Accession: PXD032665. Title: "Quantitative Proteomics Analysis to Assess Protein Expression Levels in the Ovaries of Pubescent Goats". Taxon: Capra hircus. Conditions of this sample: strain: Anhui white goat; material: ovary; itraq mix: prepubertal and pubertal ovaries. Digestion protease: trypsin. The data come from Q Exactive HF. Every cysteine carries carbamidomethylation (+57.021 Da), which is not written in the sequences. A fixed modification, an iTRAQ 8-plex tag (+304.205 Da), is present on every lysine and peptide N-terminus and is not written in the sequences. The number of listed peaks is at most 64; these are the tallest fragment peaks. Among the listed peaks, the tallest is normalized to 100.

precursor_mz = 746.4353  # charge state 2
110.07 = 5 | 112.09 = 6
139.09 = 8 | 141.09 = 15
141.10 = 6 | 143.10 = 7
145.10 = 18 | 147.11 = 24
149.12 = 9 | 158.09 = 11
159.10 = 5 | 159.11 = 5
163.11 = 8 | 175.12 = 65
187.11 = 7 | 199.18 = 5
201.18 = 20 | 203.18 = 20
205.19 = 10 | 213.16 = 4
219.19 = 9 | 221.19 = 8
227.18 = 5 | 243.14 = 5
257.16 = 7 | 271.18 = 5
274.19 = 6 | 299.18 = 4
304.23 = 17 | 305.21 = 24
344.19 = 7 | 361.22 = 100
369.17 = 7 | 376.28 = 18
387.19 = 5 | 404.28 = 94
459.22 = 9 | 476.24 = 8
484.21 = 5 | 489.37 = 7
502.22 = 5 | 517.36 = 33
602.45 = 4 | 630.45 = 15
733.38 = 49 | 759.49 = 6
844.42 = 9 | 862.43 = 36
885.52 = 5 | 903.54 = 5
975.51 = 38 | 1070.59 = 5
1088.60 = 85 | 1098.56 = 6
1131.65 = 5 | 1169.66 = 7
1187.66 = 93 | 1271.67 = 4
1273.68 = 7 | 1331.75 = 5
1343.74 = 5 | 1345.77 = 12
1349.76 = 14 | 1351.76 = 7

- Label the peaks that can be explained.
  175.12 (y1); 274.19 (y2); 361.22 (y3); 476.24 (y4); 733.38 (y7); 862.43 (y8); 975.51 (y9); 1088.60 (y10); 404.28 (b1); 517.36 (b2); 630.45 (b3); 759.49 (b4); 903.54 (b6); 1131.65 (b8); 158.09 (y1-NH3); 257.16 (y2-NH3); 344.19 (y3-NH3); 459.22 (y4-NH3); 844.42 (y8-H2O); 1070.59 (y10-H2O); 376.28 (a1); 489.37 (a2); 602.45 (a3); 159.11 (int(SV-CO)); 187.11 (int(SV)); 199.18 (int(LI-CO)); 227.18 (int(LI)); 243.14 (int(IE)); 387.19 (int(IEGS)); 112.09 (imm R-NH3)

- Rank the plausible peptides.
  VLIEGSIN(deam)SVR (99%)

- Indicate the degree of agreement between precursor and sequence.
  Calculated m/z 746.4378 implies an error of -3.4 ppm.

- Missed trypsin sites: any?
  It has none.